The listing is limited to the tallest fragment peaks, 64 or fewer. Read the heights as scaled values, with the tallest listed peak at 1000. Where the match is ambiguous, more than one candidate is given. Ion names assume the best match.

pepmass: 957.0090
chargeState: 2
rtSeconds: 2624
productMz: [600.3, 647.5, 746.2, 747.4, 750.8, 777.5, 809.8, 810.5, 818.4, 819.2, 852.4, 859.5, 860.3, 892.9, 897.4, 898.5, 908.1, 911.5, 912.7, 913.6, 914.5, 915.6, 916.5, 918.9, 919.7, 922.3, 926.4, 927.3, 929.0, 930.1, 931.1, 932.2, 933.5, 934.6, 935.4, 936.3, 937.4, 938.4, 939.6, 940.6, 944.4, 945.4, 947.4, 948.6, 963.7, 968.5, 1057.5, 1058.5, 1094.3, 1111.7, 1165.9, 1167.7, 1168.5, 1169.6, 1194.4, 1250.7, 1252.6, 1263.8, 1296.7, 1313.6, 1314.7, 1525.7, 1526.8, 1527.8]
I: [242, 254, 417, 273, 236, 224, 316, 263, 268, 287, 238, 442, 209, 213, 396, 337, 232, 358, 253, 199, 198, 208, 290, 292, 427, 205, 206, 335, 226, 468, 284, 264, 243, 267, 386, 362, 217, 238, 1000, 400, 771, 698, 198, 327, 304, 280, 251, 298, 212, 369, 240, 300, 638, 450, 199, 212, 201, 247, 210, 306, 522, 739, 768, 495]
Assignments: y13 M+1 at 1526.8; y13 at 1525.7; y7 at 859.5; y6 at 746.2; y11 at 1313.6; b10 at 1167.7; y9 at 1057.5; b5 at 600.3; b8-NH3 at 938.4; y15^2+ at 892.9; y11-NH3 at 1296.7; y7 M+1 at 860.3
Proposed peptide: KMQPDQQVVINC(cam)AIIR
Assignment confidence: 90%
Could also be: none in contention
Elemental formula: C81H141N25O24S2; Calculated mass: 1912.0023 Da; Bonds covered: 6 of 15; From protein: Vasodilator-stimulated phosphoprotein (Vasp, P70460); Residues: 53-68; Taxon: Mus musculus

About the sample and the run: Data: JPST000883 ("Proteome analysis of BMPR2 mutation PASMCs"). Origin (species): Mus musculus. Sample details: material: pulmonary artery smooth muscle cells; genotype: BMPR2 mutant, PERK conditional knockout; treatment: hypoxia. The peptides result from digestion with trypsin. Acquisition was done on Orbitrap Fusion ETD. Fragment masses are of low resolution, good to about 0.5 m/z.